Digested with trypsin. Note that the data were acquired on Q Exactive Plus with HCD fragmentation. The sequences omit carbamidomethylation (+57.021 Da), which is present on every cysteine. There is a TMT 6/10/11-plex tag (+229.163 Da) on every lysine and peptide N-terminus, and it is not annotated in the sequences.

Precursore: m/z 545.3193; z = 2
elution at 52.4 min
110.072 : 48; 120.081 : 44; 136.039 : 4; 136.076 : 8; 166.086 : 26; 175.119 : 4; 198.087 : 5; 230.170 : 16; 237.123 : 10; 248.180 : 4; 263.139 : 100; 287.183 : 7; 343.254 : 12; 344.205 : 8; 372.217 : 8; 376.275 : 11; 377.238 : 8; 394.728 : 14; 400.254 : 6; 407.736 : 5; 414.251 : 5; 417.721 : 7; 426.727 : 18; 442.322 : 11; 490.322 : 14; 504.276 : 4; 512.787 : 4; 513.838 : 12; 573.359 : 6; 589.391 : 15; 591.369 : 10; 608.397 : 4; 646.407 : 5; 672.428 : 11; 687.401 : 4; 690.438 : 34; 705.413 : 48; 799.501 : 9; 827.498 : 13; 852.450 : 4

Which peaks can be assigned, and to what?
166.086 = y1, 263.139 = y2, 343.254 = b1, 442.322 = b2, 589.391 = b3, 690.438 = b4, 827.498 = b5, 414.251 = b5(2+), 672.428 = b4-H2O, 799.501 = a5, 110.072 = immonium H, 120.081 = immonium F, 230.170 = whole tag

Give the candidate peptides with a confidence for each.
1. LVFTHPF: almost certain

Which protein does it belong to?
DUF4198 domain-containing protein (DQK91_18590, A0A6P1ZCS2), residues 42 to 48.

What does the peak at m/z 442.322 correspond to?
The annotation at m/z 442.322 is b2, which stands for the first 2 residues (LV), charge 1+.

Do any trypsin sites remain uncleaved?
No site was missed.

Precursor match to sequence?
Expected m/z 545.3184; deviation +1.7 ppm.